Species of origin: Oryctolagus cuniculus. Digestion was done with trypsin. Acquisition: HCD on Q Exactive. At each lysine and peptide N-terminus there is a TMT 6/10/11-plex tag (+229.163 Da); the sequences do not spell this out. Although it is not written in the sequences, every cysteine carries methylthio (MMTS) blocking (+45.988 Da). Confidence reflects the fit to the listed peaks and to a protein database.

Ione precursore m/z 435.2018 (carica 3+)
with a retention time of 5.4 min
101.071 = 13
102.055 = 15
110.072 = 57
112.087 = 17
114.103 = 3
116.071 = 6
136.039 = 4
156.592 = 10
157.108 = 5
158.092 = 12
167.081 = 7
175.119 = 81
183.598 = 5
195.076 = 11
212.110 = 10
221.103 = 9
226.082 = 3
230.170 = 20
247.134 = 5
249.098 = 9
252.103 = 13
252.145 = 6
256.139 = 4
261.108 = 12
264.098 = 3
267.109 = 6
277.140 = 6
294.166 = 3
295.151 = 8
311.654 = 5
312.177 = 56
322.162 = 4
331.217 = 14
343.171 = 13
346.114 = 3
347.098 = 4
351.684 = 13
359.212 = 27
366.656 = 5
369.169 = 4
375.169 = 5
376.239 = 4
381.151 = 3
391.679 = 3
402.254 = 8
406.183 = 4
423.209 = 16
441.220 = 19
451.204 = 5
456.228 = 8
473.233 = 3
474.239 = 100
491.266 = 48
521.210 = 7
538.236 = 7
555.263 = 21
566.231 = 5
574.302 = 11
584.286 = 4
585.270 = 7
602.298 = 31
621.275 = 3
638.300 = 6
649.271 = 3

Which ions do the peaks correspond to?
y1 +R: 175.119
y2 +H: 312.177
y2 2+: 156.592
y3 +E: 441.220
y4 +N: 555.263
b1 +E: 359.212
b2 +D: 474.239
b3 +Q: 602.298
y1-H2O: 157.108
y1-NH3: 158.092
y2-H2O: 294.166
y2-NH3: 295.151
y3-H2O: 423.209
y3-H2O 2+: 212.110
y4-NH3: 538.236
y5-CH4SO: 638.300
b2-H2O: 456.228
b3-H2O: 584.286
b3-NH3: 585.270
a1: 331.217
a3: 574.302
internal EH-H2O: 249.098
internal EH: 267.109
internal NEH: 381.151
imm(Q): 101.071
imm(E): 102.055
imm(H): 110.072
imm(R-NH3): 112.087
cleaved tag: 230.170

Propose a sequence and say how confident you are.
1. EDQM(ox)NEHR (prob. 99%)

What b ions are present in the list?
b1, b2 and b3.

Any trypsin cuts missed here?
No.

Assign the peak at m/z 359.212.
The peak at m/z 359.212 is assigned to b1, which represents the first residue (E), charge 1+.

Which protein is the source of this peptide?
Myosin-7 (Q28699), residues 890 to 897 (not unique: other genes encoding it, 1).